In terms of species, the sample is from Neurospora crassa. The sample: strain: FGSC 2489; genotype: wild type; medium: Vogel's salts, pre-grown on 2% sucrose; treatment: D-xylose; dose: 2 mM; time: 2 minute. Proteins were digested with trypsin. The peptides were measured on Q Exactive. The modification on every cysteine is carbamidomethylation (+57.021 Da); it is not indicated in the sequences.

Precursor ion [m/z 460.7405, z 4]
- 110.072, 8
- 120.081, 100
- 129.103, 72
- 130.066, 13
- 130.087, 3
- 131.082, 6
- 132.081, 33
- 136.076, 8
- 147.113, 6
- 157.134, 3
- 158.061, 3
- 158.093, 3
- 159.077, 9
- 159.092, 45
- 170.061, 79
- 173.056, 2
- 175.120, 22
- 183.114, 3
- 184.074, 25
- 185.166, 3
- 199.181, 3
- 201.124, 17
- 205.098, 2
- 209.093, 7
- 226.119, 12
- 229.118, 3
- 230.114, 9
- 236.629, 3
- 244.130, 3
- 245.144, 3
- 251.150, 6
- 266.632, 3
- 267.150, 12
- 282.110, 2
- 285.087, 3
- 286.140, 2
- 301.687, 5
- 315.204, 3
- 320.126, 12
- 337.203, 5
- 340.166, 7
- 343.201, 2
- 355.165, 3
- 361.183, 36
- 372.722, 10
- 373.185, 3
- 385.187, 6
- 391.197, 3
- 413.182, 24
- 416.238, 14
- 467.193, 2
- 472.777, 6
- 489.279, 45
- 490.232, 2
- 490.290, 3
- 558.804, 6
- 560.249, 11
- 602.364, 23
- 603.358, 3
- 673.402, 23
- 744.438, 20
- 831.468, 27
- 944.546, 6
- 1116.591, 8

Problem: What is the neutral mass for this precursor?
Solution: Evaluating 4 × (m/z − 1.00728) gives 1838.933 Da.

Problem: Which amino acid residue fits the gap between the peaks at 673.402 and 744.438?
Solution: gap=71.036; residue=alanine (A); residue mass=71.037

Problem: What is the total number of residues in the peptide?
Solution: Its length is 16 residues.

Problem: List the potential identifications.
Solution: WDKFFGDLSAAIKGER
Est. probability: 0.99
Runners-up: none found

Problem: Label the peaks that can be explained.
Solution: 120.081 [imm F], 489.279 [y4], 159.092 [imm W], 361.183 [y3], 831.468 [y8], 413.182 [b3-NH3], 602.364 [y5], 673.402 [y6], 175.120 [y1], 744.438 [y7], 201.124 [internal LS], 416.238 [y8 2+], 320.126 [internal FGD], 560.249 [b4-NH3], 372.722 [y7 2+], 159.077 [internal SA], 230.114 [internal SAA], 1116.591 [y11], 558.804 [y11 2+], 472.777 [y9 2+], 131.082 [internal SA-CO], 944.546 [y9], 337.203 [y6 2+], 301.687 [y5 2+], 229.118 [internal DL], 158.093 [y1-NH3], 244.130 [internal DK], 183.114 [internal LS-H2O], 391.197 [internal DKF], 236.629 [y4-NH3 2+], 245.144 [y4 2+], 173.056 [internal GD], 205.098 [internal FG], 467.193 [internal FFGD], 286.140 [internal GDL]

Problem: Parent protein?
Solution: Zinc finger protein zpr1 (NCU08507, Q7SC94), residues 382 to 397.

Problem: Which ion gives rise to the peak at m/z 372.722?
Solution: m/z 372.722: y7 2+, the last 7 residues (AAIKGER), charge 2+.

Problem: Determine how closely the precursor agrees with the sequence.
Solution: Computed m/z 460.7402, giving +0.7 ppm error.

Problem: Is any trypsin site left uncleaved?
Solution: Number missed: 2, directly after K3 and K13.